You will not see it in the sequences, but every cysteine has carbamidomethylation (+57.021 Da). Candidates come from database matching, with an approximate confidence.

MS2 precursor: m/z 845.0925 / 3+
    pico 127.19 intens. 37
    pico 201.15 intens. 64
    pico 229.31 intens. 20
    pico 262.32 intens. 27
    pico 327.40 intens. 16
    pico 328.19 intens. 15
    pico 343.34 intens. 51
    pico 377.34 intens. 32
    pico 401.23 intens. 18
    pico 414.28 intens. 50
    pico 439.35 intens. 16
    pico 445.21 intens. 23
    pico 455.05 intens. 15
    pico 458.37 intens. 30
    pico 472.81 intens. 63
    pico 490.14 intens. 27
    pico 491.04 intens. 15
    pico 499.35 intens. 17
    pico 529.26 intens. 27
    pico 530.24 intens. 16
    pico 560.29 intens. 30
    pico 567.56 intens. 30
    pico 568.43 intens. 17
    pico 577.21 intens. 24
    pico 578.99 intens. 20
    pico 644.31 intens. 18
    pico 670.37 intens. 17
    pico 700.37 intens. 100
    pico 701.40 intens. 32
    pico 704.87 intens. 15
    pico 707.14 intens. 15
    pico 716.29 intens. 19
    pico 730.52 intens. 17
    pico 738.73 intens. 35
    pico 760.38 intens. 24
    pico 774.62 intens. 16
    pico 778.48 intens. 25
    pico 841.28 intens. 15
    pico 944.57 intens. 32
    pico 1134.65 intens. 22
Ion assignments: a2 201.15, b2 229.31, y2 262.32, b3 343.34, y3 377.34, b4 414.28, b8^2 439.35, y8^2 472.81, y4 490.14, b5-NH3 560.29, b5 577.21, b12-H2O^2 644.31, y6 700.37, y6 M+1 701.40, b13^2 738.73, y13^2 778.48, y8 944.57
Peptide candidates:
1) DINAYNGETPTEK(carb)LPFPIIDDK | probable, 90%
Modifications: carbamylation on K13 | Molecular formula: C113H173N27O39 | Calculated mass: 2532.2384 Da | Precursor mass error: +6.8 ppm | Cleavages seen: 12 of 21 | From protein: Peroxiredoxin-6 (Prdx6, O08709) | Position in protein: 85-106 | Taxon: Mus musculus

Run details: Species sampled: Mus musculus. Sample conditions: material: retina; genotype: RhoP23H/WT heterozygous; health: retinitis pigmentosa model (autosomal dominant). Protein cleavage by trypsin. Fragment spectra were generated by HCD and measured on Orbitrap Fusion Lumos. Fragment m/z values are accurate only to about 0.5.